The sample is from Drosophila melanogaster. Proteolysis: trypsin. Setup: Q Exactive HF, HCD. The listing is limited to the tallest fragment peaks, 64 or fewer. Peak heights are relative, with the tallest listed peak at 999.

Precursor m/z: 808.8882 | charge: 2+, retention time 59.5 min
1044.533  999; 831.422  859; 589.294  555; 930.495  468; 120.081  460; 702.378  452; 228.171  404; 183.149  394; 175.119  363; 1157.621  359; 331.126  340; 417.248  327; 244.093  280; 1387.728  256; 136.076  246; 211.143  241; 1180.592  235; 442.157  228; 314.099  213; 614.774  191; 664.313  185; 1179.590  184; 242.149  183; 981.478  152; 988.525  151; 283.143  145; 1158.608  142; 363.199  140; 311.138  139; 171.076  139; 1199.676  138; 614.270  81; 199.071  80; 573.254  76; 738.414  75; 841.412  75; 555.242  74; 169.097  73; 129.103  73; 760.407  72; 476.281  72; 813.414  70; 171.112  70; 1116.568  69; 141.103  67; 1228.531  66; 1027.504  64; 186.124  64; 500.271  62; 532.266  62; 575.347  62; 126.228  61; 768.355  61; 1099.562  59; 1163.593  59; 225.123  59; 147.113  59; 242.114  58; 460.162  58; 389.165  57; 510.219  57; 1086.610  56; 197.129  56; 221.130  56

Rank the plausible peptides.
  ESDQLNVEIGDLER | 90%

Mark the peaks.
y9 at 1044.533 | y7 at 831.422 | y5 at 589.294 | y8 at 930.495 | y6 at 702.378 | y1 at 175.119 | y10 at 1157.621 | int SDQ at 331.126 | y3 at 417.248 | int DQ at 244.093 | b4-H2O at 442.157 | b3-H2O at 314.099 | int QL at 242.149 | b2-H2O at 199.071 | b5 at 573.254 | b5-H2O at 555.242 | y7-H2O at 813.414 | int IG at 171.112 | y9-NH3 at 1027.504 | y4 at 532.266 | b7-H2O at 768.355 | b4 at 460.162

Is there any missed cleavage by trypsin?
Missed sites: 0.

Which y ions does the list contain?
y1, y3, y4, y5, y6, y7, y8, y9 and y10.

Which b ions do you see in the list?
b4 and b5.

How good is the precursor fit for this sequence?
That is an error of -4.4 ppm, since the calculated m/z is 808.8917.